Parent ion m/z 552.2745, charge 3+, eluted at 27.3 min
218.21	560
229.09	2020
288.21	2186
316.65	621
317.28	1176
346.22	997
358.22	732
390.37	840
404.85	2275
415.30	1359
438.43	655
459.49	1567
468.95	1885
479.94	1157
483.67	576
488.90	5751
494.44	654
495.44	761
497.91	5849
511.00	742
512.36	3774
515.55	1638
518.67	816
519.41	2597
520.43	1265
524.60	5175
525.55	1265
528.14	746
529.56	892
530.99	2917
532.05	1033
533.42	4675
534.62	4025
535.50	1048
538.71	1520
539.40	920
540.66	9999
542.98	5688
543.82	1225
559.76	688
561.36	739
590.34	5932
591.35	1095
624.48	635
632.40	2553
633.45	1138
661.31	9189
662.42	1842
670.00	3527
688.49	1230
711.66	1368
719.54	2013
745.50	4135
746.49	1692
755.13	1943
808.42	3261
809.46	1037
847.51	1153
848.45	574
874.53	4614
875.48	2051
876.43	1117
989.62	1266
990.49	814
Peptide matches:
1) KSTPFASQM[Oxidation]AAETAAK, 0.99
Chemical formula: C70H115N19O25S
Calculated mass: 1653.8032 Da
Precursor mass error: -0.9 ppm
Bond coverage: 10 of 15
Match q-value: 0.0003
Protein match: Small ribosomal subunit protein uS11 (rpsK, Q18CI7)
Species: Clostridioides difficile
Measured neutral mass: 1653.802 Da
Fragment assignments: 218.21 y_2, 316.65 b_6 2+, 317.28 b_3, 390.37 y_4, 404.85 y_8 2+, 415.30 b_8-H2O 2+, 468.95 y_9 2+, 488.90 b_9-H2O 2+, 497.91 b_9 2+, 512.36 y_10 2+, 519.41 y_5, 533.42 b_10 2+, 559.76 b_11-H2O 2+, 561.36 b_5, 590.34 y_6, 591.35 y_6 iso1, 624.48 b_12-H2O 2+, 632.40 b_6, 661.31 y_7, 662.42 y_7 iso1, 670.00 y_13 2+, 719.54 b_14 2+ or b_7, 755.13 b_15 2+ or y_15-H2O 2+, 808.42 y_8, 809.46 y_8 iso1, 847.51 b_8, 848.45 b_8 iso1

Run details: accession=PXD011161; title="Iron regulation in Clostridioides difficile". Source species: Clostridioides difficile 050-P50-2011. The study examines how Clostridioides difficile adapts to iron limitation and what role the ferric uptake regulator Fur plays, using transcriptomics, proteomics and metabolomics. Wild type and a fur mutant were grown in minimal medium with low (0.2 µM) or high (15 µM) iron and harvested in exponential phase. Digestion: trypsin. These are CID spectra acquired on LTQ Orbitrap Elite. Fragments were measured at unit resolution, so match them within 0.5 m/z.